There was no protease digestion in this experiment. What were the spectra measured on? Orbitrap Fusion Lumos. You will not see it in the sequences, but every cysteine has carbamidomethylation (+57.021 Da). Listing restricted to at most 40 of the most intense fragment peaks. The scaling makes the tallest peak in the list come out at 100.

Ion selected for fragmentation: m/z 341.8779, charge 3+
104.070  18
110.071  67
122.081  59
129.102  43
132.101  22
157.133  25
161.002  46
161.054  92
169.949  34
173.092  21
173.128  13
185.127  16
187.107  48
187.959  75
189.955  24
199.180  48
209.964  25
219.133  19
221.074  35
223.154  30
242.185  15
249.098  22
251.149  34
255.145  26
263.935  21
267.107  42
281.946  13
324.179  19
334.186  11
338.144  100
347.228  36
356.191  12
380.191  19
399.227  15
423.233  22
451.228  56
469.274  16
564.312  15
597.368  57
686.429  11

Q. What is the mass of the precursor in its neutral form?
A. Applying (m/z − 1.00728) × 3 yields 1022.612 Da.

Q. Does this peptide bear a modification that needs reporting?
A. No, there is none to report.

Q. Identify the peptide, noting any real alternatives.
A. LLAEHIKSL
Certainty: fairly high

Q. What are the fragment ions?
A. y1 132.101, y2 219.133, y3 347.228, y5 597.368, y7^2 399.227, b5 564.312, a2 199.180, int AEH 338.144, int EHI 380.191, int LAEH 451.228, H immonium 110.071

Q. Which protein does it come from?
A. Integrator complex subunit 3 (INTS3, Q68E01, Homo sapiens), residues 887 to 895.

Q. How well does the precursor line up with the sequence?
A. -0.5 ppm, based on a calculated m/z of 341.8781.

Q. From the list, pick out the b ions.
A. b5.

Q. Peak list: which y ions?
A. y1, y2, y3, y5 and y7.